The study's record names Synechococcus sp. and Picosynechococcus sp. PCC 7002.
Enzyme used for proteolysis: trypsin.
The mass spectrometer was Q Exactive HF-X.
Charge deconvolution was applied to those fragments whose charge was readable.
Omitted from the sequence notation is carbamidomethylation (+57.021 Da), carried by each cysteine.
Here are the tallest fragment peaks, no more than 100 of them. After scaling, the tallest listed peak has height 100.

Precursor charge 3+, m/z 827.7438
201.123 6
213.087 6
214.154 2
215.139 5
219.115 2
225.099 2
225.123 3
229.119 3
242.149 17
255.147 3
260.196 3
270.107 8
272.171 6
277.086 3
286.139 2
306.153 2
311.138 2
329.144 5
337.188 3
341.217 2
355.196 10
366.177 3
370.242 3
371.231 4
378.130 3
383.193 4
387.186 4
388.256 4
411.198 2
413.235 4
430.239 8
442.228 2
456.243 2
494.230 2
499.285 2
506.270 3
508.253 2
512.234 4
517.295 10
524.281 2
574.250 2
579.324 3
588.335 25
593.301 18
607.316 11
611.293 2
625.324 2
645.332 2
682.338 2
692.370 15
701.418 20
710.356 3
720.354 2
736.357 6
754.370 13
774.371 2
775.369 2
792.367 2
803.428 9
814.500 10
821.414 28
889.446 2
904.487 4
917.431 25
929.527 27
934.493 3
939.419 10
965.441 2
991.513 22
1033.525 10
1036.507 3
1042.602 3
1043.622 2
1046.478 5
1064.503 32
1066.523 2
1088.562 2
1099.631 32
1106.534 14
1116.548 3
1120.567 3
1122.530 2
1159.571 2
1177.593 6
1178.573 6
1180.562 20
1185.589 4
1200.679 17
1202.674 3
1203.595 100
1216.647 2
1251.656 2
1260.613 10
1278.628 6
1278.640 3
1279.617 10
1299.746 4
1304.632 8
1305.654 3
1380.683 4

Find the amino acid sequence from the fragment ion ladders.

Precursor neutral mass is 2480.210 Da (m/z 827.7438, charge state 3+).

y ladder as read from the C-terminus, with water plus a proton (19.018) as the base:
y2 272.171: +253.153 = maybe P + R; order not shown
y4 430.239: +158.068 = maybe A + S, or G + T; order not shown
y5 593.301: +163.062 = Y
y6 692.370: +99.069 = V
y7 821.414: +129.044 = E
y8 934.493: +113.079 = L/I
y9 991.513: +57.020 = G
y10 1106.534: +115.021 = D
y11 1203.595: +97.061 = P
y12 1304.632: +101.037 = T
The last y ion falls 1176.58 short of MH+, which corresponds to an open gap

Stepping through the b ions from the N-terminus, beginning from a proton (1.007):
b? 411.198: +410.191 = an open gap
b? 524.281: +113.083 = L/I
b? 625.324: +101.043 = T
b? 754.370: +129.046 = E
b? 917.431: +163.061 = Y
b? 1064.503: +147.072 = F
b? 1177.593: +113.090 = L/I
b? 1278.640: +101.047 = T

These singly charged ions give only part of the sequence: [410.191 Da]LTEYFLTPDGLEVY[158.068 Da][253.153 Da]. Leu and Ile weigh the same, so both are written L.

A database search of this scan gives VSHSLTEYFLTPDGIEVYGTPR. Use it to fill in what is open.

410.191 Da is VSHS, whose residues add up to 410.191.
158.068 Da is GT, whose residues add up to 158.069.
253.153 Da is PR, whose residues add up to 253.154.
Calculated mass 2480.222 Da; observed 2480.210 Da.

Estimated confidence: 99%
Fragment matches: 1203.595: y11+; 1064.503: b9+; 821.414: y7+; 917.431: b8+; 991.513: y9+; 593.301: y5+; 692.370: y6+; 1106.534: y10+; 754.370: b7+; 607.316: b6-H2O+; 1260.613: b11-H2O+; 430.239: y4+; 270.107: int PDG; 1304.632: y12+; 736.357: b7-H2O+; 272.171: y2+; 1177.593: b10+; 213.087: int PD; 201.123: int SL; 1046.478: b9-H2O+; 215.139: int LT; 512.234: int PDGIE; 1185.589: y11-H2O+; 383.193: int PDGI; 934.493: y8+; 255.147: y2-NH3+; 1036.507: a9+; 1278.640: b11+; 506.270: b5-H2O+; 229.119: int EV; 225.099: int SH; 1159.571: b10-H2O+; 286.139: int DGI; 411.198: b4+; 524.281: b5+; 625.324: b6+; 306.153: b3-H2O+; 774.371: b14++; 311.138: int YF